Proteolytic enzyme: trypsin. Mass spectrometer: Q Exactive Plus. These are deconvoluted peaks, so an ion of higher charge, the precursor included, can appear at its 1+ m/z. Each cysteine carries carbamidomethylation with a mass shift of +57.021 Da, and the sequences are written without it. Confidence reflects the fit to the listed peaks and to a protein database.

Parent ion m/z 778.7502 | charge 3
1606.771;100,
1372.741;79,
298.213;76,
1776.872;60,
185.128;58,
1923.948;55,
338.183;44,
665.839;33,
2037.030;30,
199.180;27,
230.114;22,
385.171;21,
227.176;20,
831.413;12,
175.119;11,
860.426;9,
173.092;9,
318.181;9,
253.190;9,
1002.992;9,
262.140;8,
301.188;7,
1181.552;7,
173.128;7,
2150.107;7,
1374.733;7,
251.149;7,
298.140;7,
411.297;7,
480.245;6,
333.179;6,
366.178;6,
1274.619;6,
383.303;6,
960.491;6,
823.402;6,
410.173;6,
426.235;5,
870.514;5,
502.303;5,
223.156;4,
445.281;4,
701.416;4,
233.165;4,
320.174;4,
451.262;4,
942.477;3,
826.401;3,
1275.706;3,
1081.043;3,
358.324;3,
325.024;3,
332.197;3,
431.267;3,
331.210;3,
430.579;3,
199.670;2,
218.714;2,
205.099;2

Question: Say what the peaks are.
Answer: 262.140: y2 +DK | 333.179: y3 +A | 480.245: y4 +F | 823.402: y8 | 1181.552: y11 +DDK | 1606.771: y15 | 860.426: y16++ +L | 1776.872: y17 +G | 1923.948: y18 +F | 2037.030: y19 +L | 2150.107: y20 +I | 185.128: b2 +AI | 298.213: b3 +I | 411.297: b4 +L | 383.303: a4 | 199.180: II-CO internal | 205.099: FG internal | 227.176: II internal | 298.140: PAE internal | 318.181: LFG internal | 426.235: PAEK internal | 431.267: ILFG internal

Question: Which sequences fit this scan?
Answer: AIILFGLPAEKDDKGSQAFADK
Probability: 99%

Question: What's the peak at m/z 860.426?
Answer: Ion y16++ is the peak at m/z 860.426: the last 16 residues (LPAEKDDKGSQAFADK), charge 2+.

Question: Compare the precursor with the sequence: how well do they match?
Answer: The error is +0.9 ppm relative to the theoretical m/z of 778.7495.

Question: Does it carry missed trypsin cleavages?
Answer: Missed sites: 2, after K11 and K14.

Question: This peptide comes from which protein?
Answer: Delta-aminolevulinic acid dehydratase (hemB21, A0A060HM47), residues 85 to 106.